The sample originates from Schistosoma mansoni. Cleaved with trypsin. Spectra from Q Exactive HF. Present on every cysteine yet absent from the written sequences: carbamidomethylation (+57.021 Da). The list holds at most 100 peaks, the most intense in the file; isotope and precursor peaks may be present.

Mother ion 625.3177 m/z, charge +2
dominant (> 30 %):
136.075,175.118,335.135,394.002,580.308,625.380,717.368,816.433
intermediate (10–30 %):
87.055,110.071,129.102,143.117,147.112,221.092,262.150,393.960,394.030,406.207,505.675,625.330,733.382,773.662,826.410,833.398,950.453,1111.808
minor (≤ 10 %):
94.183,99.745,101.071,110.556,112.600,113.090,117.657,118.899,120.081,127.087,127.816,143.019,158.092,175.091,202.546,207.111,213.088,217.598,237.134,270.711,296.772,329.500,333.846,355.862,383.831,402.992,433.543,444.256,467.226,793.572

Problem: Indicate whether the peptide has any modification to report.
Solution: No, nothing to report.

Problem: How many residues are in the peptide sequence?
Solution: Number of residues: 10.

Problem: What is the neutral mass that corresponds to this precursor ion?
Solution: A neutral mass of 1248.621 Da follows from (m/z − 1.00728) × 2.

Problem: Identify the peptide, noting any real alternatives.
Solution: YGNVVHLYER
Reliability: 99%
Alternatives: nothing close

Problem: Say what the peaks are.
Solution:
175.12	y(1)+ +R
467.23	y(3)+ +YE
580.31	y(4)+ +L
717.37	y(5)+ +H
816.43	y(6)+ +V
221.09	b(2)+ +YG
335.14	b(3)+ +N
158.09	y(1)-NH3+
237.13	internal VH
87.06	immonium N
110.07	immonium H
136.08	immonium Y

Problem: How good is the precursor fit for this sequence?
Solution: We calculate m/z 625.3198, so the error is -3.4 ppm.

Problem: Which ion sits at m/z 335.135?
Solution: m/z 335.135 represents b(3)+, namely the first 3 residues (YGN), charge 1+.